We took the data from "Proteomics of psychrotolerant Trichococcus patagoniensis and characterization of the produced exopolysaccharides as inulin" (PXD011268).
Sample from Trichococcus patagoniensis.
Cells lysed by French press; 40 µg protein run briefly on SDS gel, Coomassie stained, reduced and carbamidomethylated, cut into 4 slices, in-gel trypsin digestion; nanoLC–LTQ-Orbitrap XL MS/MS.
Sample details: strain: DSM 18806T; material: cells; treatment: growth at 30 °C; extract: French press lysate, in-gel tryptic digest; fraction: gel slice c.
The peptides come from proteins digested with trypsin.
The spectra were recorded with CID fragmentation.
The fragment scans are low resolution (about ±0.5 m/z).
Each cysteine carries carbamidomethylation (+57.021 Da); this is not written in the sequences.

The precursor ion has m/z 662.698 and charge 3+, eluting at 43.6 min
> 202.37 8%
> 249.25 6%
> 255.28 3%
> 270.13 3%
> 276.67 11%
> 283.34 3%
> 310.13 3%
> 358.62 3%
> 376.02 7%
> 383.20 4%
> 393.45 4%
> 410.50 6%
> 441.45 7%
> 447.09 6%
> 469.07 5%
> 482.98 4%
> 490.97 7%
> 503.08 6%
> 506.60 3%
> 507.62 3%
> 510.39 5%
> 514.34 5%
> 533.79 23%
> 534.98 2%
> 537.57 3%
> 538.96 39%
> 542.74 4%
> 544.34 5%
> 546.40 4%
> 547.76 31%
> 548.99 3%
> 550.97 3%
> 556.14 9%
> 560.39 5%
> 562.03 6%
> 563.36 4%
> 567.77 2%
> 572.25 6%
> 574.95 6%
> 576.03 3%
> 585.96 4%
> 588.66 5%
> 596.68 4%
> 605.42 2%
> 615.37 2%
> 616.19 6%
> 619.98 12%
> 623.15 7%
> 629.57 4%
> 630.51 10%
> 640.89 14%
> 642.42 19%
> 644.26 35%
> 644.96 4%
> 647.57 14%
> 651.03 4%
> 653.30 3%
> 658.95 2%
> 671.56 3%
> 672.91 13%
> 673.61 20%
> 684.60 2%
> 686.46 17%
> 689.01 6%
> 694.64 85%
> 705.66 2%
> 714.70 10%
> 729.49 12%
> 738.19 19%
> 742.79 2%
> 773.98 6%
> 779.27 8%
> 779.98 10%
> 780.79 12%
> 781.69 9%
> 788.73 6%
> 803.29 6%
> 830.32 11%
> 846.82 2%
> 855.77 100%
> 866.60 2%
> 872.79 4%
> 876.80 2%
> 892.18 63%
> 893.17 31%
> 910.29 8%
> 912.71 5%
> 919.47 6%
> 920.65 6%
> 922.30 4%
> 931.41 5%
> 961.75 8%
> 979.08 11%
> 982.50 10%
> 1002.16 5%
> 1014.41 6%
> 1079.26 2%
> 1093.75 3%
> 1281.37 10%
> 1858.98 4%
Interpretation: YIFTERNGIYIIDLQK
Confidence: 0.99
Modifications: none
Backbone bonds with an ion: 6 of 15
Source protein: Small ribosomal subunit protein uS2 (rpsB, A0A2T5IKB4)
Location: 30-45
Organism: Trichococcus patagoniensis
Stretches of unproven order: Y1-I2, F3-R6, N7-G8, I12-K16
Ions assigned:
mz,ion
276.67,b2
490.97,b8²⁺
538.96,b9-H2O²⁺ or b9-NH3²⁺
547.76,b9²⁺
588.66,y10²⁺
616.19,y5
619.98,b10-H2O²⁺
729.49,y6
855.77,y14²⁺
892.18,y7
893.17,y7 isotope